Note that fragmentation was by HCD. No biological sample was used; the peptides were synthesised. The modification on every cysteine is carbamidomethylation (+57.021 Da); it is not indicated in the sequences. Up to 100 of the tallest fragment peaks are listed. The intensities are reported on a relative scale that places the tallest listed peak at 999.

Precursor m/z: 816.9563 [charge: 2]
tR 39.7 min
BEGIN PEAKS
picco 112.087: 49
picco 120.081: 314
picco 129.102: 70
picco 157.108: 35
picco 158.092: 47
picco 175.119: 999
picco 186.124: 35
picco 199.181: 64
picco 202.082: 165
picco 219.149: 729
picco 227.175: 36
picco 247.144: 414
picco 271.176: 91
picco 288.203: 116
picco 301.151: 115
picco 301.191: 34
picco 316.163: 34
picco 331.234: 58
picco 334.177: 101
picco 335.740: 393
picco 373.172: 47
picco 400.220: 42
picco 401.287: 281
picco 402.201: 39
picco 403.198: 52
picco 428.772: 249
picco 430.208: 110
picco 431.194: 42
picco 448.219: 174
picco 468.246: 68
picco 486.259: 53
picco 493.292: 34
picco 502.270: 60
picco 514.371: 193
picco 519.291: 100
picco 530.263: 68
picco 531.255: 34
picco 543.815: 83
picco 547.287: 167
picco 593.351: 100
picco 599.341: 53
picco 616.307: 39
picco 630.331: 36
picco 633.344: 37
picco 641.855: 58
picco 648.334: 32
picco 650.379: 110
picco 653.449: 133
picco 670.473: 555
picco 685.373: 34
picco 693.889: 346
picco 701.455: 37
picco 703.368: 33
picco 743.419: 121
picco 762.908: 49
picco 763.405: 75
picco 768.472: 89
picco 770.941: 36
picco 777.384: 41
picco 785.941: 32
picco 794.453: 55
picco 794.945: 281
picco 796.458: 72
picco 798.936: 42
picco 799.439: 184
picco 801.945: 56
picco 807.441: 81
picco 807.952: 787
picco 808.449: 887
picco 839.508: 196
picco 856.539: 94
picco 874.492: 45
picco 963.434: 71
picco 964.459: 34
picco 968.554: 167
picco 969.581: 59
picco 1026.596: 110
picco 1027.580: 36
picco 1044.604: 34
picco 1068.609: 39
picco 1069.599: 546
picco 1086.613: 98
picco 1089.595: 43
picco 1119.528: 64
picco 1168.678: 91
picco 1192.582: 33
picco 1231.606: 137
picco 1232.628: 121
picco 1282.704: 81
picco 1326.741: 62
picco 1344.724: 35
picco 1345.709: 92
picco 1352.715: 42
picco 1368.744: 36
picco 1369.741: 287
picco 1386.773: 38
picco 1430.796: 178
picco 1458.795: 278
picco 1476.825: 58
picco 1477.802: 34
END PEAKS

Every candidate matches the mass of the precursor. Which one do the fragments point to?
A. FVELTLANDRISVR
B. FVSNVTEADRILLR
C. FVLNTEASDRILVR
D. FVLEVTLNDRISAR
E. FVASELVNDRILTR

Best fit: B

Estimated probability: 0.99
Annotated peaks:
112.087: immonium R-NH3
120.081: immonium F
157.108: y1-H2O
158.092: y1-NH3
175.119: y1
199.181: internal IL-CO
202.082: internal SN
219.149: a2
227.175: internal IL
247.144: b2
271.176: y2-NH3
288.203: y2
301.151: internal VSN
316.163: b3-H2O
334.177: b3
400.220: internal VSNV
401.287: y3
402.201: internal SNVT
428.772: y7^2+
430.208: b4-H2O
431.194: b4-NH3
448.219: b4
493.292: y8^2+
514.371: y4
519.291: a5
530.263: b5-NH3
543.815: y9^2+
547.287: b5
593.351: y10^2+
641.855: y11-NH3^2+
648.334: b6
650.379: y11^2+
653.449: y5-NH3
670.473: y5
685.373: y12-NH3^2+
693.889: y12^2+
743.419: y13^2+
768.472: y6-NH3
777.384: b7
807.952: parent-H2O^2+
808.449: parent-NH3^2+
839.508: y7-NH3
856.539: y7
963.434: b9
968.554: y8-NH3
1068.609: y9-H2O
1069.599: y9-NH3
1168.678: y10-NH3
1232.628: b11
1282.704: y11-NH3
1345.709: b12
1369.741: y12-NH3
1386.773: y12
1430.796: a13
1458.795: b13